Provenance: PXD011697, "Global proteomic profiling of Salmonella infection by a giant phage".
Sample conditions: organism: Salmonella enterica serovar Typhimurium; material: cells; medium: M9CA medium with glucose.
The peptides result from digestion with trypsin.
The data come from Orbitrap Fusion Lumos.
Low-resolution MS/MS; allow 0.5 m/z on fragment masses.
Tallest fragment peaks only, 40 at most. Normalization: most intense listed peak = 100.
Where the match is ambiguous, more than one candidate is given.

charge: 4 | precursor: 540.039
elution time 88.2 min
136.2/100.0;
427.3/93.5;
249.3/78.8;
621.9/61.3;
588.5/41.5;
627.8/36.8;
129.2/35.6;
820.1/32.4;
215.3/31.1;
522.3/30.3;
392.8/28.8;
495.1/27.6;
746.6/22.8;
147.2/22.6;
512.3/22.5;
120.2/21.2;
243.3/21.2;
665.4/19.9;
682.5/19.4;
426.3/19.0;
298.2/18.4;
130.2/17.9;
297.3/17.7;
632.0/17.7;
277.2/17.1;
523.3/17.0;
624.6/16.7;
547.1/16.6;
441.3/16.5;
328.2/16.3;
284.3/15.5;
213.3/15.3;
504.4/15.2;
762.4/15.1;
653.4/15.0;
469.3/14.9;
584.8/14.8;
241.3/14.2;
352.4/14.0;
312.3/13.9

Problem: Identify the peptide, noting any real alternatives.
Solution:
1. YIEIFKDFLSYNHQVIK, 0.99

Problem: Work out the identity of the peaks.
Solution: imm(Y) 136.2, a2 249.3, y15+++ 627.8, y1-H2O 129.2, y13++ 820.1, y8++ 495.1, y12++ 746.6, y1 147.2, imm(F) 120.2, y2-NH3 243.3, y11++ 682.5, b2 277.2, y5 624.6, y13+++ 547.1, y4-H2O 469.3